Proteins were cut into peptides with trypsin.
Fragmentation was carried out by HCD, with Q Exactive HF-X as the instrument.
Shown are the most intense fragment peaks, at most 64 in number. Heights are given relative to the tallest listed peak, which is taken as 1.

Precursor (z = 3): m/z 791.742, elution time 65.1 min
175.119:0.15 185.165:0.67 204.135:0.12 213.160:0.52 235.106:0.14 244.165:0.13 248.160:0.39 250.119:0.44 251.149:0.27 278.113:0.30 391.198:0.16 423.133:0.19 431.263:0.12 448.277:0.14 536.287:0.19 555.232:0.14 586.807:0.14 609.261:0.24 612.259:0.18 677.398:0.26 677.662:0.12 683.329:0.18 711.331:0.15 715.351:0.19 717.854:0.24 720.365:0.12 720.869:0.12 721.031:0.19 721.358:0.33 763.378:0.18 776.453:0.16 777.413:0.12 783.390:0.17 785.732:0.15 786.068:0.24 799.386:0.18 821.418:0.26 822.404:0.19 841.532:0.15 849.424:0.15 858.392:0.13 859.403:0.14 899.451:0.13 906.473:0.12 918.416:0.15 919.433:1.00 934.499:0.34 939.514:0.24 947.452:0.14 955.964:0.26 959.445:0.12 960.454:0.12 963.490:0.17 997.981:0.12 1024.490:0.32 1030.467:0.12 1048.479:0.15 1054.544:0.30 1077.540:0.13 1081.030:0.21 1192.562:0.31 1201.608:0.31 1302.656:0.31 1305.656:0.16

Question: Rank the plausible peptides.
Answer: VILHNDEIHTFDYVTQSITK - secure

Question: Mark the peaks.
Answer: 185.165 is a2, 213.160 is b2, 248.160 is y2, 934.499 is b8, 1024.490 is y17++, 1201.608 is y10, 1302.656 is y11, 1054.544 is y9, 251.149 is int LH, 821.418 is b7, 955.964 is y16++, 786.068 is prec-NH3+++, 717.854 is b12++, 939.514 is y8, 1081.030 is y18++, 536.287 is b9++, 799.386 is b13++, 683.329 is y17+++, 776.453 is y7, 785.732 is prec-H2O+++, 448.277 is y4, 586.807 is b10++, 947.452 is y16-NH3++, 899.451 is b15++, 997.981 is b17-H2O++, 720.869 is y12++ isotope, 720.365 is y12++
Another precursor seems to contribute: NYIDNGGDFGVNLGK (2+), giving 204.135 is y2, 278.113 is b2, 391.198 is b3, 431.263 is y4, 906.473 is y9, 963.490 is y10, 1077.540 is y11, 1192.562 is y12